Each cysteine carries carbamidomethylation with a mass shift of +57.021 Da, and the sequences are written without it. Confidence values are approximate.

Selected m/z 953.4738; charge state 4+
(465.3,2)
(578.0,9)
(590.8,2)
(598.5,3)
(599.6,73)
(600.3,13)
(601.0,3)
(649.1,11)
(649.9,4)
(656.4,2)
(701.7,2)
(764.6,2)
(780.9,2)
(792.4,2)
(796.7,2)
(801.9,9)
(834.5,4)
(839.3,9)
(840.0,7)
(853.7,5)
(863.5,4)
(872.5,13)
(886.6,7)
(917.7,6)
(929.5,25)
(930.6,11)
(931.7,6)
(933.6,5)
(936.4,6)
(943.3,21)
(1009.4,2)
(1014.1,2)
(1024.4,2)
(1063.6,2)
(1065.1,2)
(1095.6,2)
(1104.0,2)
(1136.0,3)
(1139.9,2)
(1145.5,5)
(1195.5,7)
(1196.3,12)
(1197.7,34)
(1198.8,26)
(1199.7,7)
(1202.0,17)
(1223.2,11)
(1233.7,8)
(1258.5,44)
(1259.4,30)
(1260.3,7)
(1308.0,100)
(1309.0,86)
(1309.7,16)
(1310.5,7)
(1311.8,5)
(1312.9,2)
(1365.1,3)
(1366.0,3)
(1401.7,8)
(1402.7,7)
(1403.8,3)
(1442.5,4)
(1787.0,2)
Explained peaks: 929.5: y8, 1197.7: y10, 599.6: y10^2+, 649.1: y11^2+, 1195.5: y30^3+, 780.9: b13^2+, 1202.0: b20^2+, 801.9: b20^3+, 1258.5: b21^2+, 839.3: b21^3+, 1308.0: b22^2+, 1401.7: a12, 872.5: b8-H2O or b22^3+, 930.6: y8 isotope, 1198.8: y10 isotope
Sequences that fit:
* INPYMSSPCHIEMILTEKEQIVPK(carb)PEEEVAQK | 0.40
* something else | 0.60

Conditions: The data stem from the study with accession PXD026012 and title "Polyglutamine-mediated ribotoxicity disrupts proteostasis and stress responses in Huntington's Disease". Organisms in this study: Homo sapiens and Mus musculus. The study asks how polyglutamine-expanded huntingtin disrupts translation, leading to ribosome pausing, collisions and eIF5A depletion in Huntington's disease models. Proteomics was done on isolated polysomes, including RNase-digested polysomes, and on detergent-resistant aggregate fractions from HD mouse brain and cultured cells. The sample: method: CID, ion trap MS/MS peak list (MaxQuant). Proteins were cut into peptides with trypsin. Fragment tolerance: 0.5 m/z.